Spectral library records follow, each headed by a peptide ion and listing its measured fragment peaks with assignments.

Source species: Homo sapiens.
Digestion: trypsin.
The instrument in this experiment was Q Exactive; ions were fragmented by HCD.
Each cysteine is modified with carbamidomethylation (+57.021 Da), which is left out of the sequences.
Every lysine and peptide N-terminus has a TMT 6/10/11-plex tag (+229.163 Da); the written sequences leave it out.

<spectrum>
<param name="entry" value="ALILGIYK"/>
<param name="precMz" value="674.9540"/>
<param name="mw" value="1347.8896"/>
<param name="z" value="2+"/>
<moz>120.081 136.076 173.150 175.119 186.153 230.170 248.180 263.681 273.212 277.678 301.208 301.244 329.239 343.254 376.276 386.296 414.292 442.322 459.346 499.381 526.357 527.376 539.340 543.370 554.351 640.460 652.421 696.475 697.482 709.445 810.566 822.529 839.972 875.505 935.613 1048.698 1119.736 1190.767 1191.770 1194.771</moz>
<i>18 11 5 10 4 100 11 16 20 11 51 4 10 10 43 16 79 5 4 13 5 56 37 5 11 21 10 4 30 48 14 35 15 8 22 9 4 10 17 15</i>
<label>"" "Imm-Y" "" "" "" "tag ion" "" "" "a1" "" "b1" "" "" "" "y1" "a2" "b2" "" "" "a3" "" "b3" "y2" "" "" "b4" "y3" "" "b5" "y4" "b6" "y5" "" "" "y6" "y7" "" "" "" ""</label>
</spectrum>
Probability: 99%